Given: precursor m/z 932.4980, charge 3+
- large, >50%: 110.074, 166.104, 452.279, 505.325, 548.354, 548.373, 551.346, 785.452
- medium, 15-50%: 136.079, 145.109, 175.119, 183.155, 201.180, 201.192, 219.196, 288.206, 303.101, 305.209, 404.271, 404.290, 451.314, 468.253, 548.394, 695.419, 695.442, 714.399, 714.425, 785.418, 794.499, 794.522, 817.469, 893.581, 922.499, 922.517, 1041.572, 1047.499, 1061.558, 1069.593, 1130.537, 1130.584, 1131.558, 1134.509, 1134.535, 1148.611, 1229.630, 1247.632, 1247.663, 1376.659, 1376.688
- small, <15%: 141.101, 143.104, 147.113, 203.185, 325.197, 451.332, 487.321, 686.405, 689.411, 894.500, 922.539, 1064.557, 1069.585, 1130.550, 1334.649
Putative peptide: (+304.21)-VTPSGADESVEIGAGDLVVFPK(+304.21) - near certain
PTMs: an iTRAQ 8-plex tag on the N-terminus and an iTRAQ 8-plex tag on K22 | Calculated monoisotopic mass: 2794.5214 Da | Mass error: -17.6 ppm | Matched intensity: 26% | Cleavages seen: 11 of 21 | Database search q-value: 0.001 | Precursor neutral mass: 2794.472 Da
Ions assigned:
305.209  cleaved tag
451.314  y(1)
487.321  b(2)-H2O
505.325  b(2)
548.373  y(2)
689.411  b(4)
695.442  y(3)
794.499  y(4)
817.469  b(6)
893.581  y(5)
1061.558  b(8)
1130.550  b(9)-H2O
1229.630  b(10)-H2O
1247.632  b(10)
1376.688  b(11)

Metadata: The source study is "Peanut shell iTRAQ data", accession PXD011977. Sample organism: Arachis hypogaea. Experimental condition: run type: fraction series; material: shell; extract: high-pH reversed-phase peptide fraction; itraq channels: mixed treatment conditions. Digest: trypsin. The data come from TripleTOF 5600.